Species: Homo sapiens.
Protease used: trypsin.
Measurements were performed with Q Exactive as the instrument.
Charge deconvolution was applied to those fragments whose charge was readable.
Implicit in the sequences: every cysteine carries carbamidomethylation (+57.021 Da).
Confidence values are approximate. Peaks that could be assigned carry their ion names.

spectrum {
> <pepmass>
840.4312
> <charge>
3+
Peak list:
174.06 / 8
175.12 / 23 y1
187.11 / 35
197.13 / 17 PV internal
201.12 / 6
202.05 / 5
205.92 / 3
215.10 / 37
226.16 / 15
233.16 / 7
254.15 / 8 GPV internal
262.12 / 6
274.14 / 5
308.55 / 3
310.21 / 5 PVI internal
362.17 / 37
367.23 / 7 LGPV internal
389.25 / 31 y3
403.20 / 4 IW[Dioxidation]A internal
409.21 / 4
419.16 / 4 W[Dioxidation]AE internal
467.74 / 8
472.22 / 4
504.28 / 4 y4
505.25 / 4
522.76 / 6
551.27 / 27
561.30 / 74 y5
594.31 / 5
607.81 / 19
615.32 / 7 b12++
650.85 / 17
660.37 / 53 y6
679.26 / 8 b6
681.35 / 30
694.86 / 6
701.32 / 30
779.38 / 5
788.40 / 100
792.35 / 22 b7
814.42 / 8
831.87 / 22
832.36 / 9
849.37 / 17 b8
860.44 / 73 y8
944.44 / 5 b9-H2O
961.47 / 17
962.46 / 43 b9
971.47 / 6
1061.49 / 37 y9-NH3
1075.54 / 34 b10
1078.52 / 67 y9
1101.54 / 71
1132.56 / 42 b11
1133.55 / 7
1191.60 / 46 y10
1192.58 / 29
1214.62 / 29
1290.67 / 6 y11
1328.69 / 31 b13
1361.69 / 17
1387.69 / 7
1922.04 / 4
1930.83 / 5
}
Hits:
1. GPEEEHLGILGPVIW[Dioxidation]AEVGDTIR (confidence 90%)
Calculated monoisotopic mass: 2518.2704 Da
Intensity explained: 50%
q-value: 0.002
Taxon: Homo sapiens
Precursor neutral mass: 2518.272 Da
Order not shown by the fragments: G1-H6, A16-E17, T21-I22